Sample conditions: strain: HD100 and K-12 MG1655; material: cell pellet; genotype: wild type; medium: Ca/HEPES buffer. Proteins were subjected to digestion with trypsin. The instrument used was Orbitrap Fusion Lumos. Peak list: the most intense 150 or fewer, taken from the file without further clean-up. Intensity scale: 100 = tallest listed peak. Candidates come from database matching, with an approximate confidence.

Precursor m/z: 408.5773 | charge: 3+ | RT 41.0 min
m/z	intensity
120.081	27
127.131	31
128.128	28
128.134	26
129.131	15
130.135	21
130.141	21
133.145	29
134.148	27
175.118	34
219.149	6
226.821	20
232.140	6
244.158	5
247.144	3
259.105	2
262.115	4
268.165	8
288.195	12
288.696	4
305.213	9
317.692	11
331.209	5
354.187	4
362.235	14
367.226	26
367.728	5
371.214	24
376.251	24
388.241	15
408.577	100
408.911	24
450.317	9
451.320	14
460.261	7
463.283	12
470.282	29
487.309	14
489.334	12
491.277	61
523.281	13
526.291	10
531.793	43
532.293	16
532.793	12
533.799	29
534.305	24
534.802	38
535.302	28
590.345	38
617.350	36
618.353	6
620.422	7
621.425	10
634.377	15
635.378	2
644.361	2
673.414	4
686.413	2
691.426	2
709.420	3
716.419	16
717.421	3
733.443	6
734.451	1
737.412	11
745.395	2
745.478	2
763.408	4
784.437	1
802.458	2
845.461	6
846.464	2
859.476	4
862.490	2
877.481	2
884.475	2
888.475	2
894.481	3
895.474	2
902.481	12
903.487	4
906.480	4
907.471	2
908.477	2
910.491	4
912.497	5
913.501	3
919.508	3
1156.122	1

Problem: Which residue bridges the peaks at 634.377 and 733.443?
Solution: Gap of 99.066 observed, consistent with residue mass 99.068 for valine (V).

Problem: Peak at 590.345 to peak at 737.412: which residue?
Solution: The residue matching the gap of 147.067 is phenylalanine (F), residue mass 147.068.

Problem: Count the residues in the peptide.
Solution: Number of residues: 8.

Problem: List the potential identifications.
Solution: [+304.2071]-GEVFVGRR, probability 99%

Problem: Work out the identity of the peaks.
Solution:
175.12  y1
388.24  y3
487.31  y4
244.16  y4 2+
634.38  y5
317.69  y5 2+
733.44  y6
367.23  y6 2+
862.49  y7
362.24  b1
491.28  b2
590.35  b3
737.41  b4
371.21  y3-NH3
470.28  y4-NH3
617.35  y5-NH3
716.42  y6-NH3
845.46  y7-NH3
463.28  a2
709.42  a4
408.58  p 3+
219.15  int VF-CO
247.14  int VF
120.08  imm. F
305.21  intact tag
127.13  reporter
128.13  reporter
128.13  reporter
129.13  reporter
130.14  reporter
130.14  reporter
133.15  reporter
134.15  reporter
367.73  y6 2+ isotope
408.91  p 3+ isotope
618.35  y5-NH3 isotope
635.38  y5 isotope
717.42  y6-NH3 isotope
734.45  y6 isotope
846.46  y7-NH3 isotope

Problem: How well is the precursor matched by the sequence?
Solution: A theoretical m/z of 408.5775 puts the error at -0.5 ppm.

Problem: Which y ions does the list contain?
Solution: y1, y3, y4, y5, y6 and y7.